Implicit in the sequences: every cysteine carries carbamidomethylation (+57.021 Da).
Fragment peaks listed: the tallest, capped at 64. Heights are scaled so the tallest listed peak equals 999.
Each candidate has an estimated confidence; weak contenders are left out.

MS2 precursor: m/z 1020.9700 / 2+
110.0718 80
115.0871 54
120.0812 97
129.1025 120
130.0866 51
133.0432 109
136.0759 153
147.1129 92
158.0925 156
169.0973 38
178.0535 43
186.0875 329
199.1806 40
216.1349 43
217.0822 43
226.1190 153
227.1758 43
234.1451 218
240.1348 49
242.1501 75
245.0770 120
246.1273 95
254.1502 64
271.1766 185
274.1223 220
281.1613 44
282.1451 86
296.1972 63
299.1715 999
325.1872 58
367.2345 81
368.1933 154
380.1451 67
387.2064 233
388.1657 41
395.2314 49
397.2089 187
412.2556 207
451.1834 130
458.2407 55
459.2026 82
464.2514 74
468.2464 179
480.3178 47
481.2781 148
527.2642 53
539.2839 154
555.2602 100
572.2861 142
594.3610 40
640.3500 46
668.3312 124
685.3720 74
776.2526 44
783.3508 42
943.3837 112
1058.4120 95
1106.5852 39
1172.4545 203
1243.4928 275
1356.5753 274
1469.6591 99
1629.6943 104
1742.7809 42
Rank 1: NALLCILANDCDEAAYSK
Match probability: 0.99
Elemental formula: C85H137N23O31S2 | Calculated monoisotopic mass: 2039.9292 Da | Precursor mass error: -1.9 ppm | Bonds covered: 16 of 17 | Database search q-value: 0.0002 | Neutral mass: 2039.925 Da | Residues whose order the peaks leave open: N1-A2
Peak annotations:
129.10 y1-H2O+
130.09 y1-NH3+
133.04 Imm-C(cam)
136.08 Imm-Y
147.11 y1+
158.09 a2+
186.09 b2+
199.18 internal LL-CO
216.13 y2-H2O+
217.08 internal DE-CO
227.18 internal LL
234.15 y2+
245.08 internal DE
246.13 internal LC-CO
271.18 a3+
274.12 internal LC
281.16 b3-H2O+
282.15 b3-NH3+
299.17 b3+
387.21 internal LLC
395.23 b4-NH3+
397.21 y3+
412.26 b4+
458.24 internal ALLC
468.25 y4+
539.28 y5+
555.26 b5-NH3+
572.29 b5+
668.33 y6+
685.37 b6+
783.35 y7+
943.38 y8+
1058.41 y9+
1172.45 y10+
1243.49 y11+
1356.58 y12+
1469.66 y13+
1629.69 y14+
1742.78 y15+

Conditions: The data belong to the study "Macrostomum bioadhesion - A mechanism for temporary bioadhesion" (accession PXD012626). Species of origin: Macrostomum lignano. Recorded for this sample: strain: DV1; material: tail tissue; extract: deglycosylated. Proteolysis was carried out with trypsin. Recorded with HCD fragmentation (instrument: Q Exactive).